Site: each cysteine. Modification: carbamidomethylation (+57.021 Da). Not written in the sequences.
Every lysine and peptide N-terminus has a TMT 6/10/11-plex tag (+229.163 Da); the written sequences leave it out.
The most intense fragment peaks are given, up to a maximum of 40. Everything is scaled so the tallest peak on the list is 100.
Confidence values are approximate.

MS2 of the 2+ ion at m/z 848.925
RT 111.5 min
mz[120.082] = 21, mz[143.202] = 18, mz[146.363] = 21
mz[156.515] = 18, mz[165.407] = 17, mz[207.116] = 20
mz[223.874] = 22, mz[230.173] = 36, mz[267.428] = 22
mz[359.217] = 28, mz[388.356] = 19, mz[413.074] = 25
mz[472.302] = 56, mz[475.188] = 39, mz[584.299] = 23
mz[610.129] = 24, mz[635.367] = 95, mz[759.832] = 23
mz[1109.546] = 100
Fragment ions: Imm-F at 120.082 | b(1) at 359.217 | b(2) at 472.302 | b(3) at 635.367 | b(7) at 1109.546
Call: ELYPDFDLNLND, probability 90%
Theoretical neutral mass: 1695.8195 Da
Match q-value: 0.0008
Residues whose order the peaks leave open: P4-D7, L8-D12

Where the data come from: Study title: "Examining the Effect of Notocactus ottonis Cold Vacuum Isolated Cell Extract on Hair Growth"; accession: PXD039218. Sample conditions: organism: Mus musculus; material: skin; treatment: vehicle (propylene glycol, ethanol, water); time: 1 week; fraction: 4. Digestion protease: trypsin. Recorded with HCD fragmentation (instrument: Q Exactive).